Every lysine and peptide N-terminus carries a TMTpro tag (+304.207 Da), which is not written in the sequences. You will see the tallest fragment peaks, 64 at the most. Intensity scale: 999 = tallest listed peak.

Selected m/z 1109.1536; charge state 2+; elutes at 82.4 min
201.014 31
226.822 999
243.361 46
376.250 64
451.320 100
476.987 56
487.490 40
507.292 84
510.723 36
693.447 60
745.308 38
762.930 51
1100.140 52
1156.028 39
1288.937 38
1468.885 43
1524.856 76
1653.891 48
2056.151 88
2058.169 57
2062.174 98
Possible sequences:
  AMIEKVEDELK (very high)
Molecular formula: C80[13C]21H172N16[15N]6O29S
Calculated mass: 2216.2908 Da
Source protein: Uncharacterized protein (Bd2697, Q6MJS2)
Residues: 251-261
Order not shown by the fragments: I3-E4, K5-D8
Assignments:
451.320	y1
693.447	y3
1468.885	y7
376.250	b1
507.292	b2
1524.856	b8
762.930	b8^2
1653.891	b9
1100.140	parent-H2O^2

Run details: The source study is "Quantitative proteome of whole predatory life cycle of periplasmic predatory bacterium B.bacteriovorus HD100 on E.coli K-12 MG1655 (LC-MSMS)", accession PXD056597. This one is from Bdellovibrio bacteriovorus HD100. Sample details: strain: HD100 and K-12 MG1655; material: cell pellet; genotype: wild type; medium: Ca/HEPES buffer. Digestion of the proteins employed trypsin. Tandem mass spectra were obtained on Orbitrap Fusion Lumos.